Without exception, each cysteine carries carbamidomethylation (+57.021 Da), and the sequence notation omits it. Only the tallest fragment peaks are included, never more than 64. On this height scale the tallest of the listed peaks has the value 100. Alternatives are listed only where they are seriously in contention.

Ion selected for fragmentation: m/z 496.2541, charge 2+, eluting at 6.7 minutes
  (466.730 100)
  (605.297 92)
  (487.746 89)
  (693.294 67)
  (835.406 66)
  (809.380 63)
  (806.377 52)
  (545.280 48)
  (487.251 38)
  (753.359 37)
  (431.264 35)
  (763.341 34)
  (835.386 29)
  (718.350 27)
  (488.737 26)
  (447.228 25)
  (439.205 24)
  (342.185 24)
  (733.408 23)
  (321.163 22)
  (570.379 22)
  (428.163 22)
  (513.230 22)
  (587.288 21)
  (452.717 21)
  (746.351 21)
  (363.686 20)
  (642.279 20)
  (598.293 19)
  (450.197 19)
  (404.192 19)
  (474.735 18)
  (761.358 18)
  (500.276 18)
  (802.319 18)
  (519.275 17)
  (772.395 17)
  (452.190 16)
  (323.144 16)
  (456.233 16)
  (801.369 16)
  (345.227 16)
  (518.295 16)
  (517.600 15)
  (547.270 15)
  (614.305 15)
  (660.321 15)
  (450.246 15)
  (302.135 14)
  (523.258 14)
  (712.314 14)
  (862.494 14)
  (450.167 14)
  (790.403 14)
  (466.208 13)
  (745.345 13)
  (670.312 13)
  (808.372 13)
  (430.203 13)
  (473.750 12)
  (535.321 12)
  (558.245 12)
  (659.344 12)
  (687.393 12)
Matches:
1) [Delta:H(2)C(2)]-RGFSANSAR: 85%
2) another sequence or form: 15%
Modified residues: an acetaldehyde adduct on the N-terminus
Monoisotopic mass: 990.4995 Da
Precursor error: -5.9 ppm
Assignments: 321.163 -> b6-H2O(2+) | 430.203 -> y4-NH3 | 447.228 -> y4 | 456.233 -> b4-H2O | 487.251 -> p-H2O(2+) | 487.746 -> p-NH3(2+) | 545.280 -> b5 | 587.288 -> y6-H2O | 605.297 -> y6 | 746.351 -> b7 | 809.380 -> y8

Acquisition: Organism: Homo sapiens. Experimental condition: strain: HIEC-6; treatment: anti-Golm1 (GP73) antibody pull-down; extract: immunoprecipitation. Enzymatic digestion was performed using trypsin. Analysis was carried out on Bruker Daltonics timsTOF series.